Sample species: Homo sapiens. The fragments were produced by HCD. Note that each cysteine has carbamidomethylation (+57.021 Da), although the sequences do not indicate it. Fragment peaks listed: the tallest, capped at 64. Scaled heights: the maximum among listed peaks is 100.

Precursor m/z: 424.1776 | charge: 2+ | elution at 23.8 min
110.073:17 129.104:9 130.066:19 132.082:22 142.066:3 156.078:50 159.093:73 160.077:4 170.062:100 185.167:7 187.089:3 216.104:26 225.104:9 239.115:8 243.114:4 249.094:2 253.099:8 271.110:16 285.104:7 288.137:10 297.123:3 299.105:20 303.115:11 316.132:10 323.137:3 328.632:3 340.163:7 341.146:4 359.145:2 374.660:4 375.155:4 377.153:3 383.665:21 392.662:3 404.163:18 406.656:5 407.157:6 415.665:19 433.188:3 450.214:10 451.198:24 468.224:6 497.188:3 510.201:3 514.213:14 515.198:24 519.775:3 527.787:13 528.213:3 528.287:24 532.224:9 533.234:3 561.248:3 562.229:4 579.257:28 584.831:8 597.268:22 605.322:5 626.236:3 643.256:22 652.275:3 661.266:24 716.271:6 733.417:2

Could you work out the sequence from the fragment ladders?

Precursor m/z 424.1776, charge 2+, neutral mass 846.341 Da.

y series, C-terminal end first, starting from the mass of water plus a proton (19.018):
y1 156.078: +137.060 = H
y2 303.115: +147.037 = M(+15.99)
y3 404.163: +101.048 = T
y4 532.224: +128.061 = Q
y5 661.266: +129.042 = E
MH+ exceeds the last y ion by 186.08, corresponding to W

WEQTM[+15.9949]H matches; calculated mass 846.333 Da.

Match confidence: 0.99
Labelled peaks: 156.078: y1 | 303.115: y2 | 404.163: y3 | 532.224: y4 | 661.266: y5 | 316.132: b2 | 239.115: y2-CH4SO | 285.104: y2-H2O | 340.163: y3-CH4SO | 468.224: y4-CH4SO | 514.213: y4-H2O | 515.198: y4-NH3 | 597.268: y5-CH4SO | 643.256: y5-H2O | 528.213: b4-NH3 | 288.137: a2 | 415.665: p-NH3²⁺ | 377.153: QTM[+15.9949] internal | 110.073: immonium H | 159.093: immonium W